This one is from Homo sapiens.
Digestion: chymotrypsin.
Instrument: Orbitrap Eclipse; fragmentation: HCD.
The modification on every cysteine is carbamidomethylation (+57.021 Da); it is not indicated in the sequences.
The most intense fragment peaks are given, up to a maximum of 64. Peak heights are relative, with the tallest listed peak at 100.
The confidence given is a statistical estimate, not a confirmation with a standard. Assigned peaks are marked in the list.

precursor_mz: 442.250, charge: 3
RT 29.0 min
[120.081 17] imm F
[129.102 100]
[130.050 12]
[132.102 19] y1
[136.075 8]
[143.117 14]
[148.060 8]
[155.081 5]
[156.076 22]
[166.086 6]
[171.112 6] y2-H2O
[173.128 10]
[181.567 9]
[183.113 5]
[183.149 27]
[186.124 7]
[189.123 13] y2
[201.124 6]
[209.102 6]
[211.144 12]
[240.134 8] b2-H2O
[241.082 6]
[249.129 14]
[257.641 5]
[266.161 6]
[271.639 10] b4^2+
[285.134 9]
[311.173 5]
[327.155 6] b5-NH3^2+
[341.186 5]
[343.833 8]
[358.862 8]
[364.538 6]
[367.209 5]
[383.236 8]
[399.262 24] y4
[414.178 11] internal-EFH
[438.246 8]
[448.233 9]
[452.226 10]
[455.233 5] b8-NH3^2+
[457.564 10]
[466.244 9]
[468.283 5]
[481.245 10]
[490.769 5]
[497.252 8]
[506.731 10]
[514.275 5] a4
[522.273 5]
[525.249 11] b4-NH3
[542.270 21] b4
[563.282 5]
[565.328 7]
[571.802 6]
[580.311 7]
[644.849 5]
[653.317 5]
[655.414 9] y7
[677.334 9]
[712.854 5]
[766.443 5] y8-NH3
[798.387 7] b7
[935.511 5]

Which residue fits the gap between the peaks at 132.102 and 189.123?
The peaks are 57.021 apart, matching glycine (G) with residue mass 57.021.

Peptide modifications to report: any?
No modification to report.

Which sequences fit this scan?
KEFHQAGKPIGL
P(correct): 0.99

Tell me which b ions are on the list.
b4 and b7.

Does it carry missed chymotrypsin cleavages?
1, namely after F3.

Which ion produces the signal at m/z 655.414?
The signal at m/z 655.414 corresponds to y7, namely the last 7 residues (AGKPIGL), charge 1+.

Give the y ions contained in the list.
y1, y2, y4 and y7.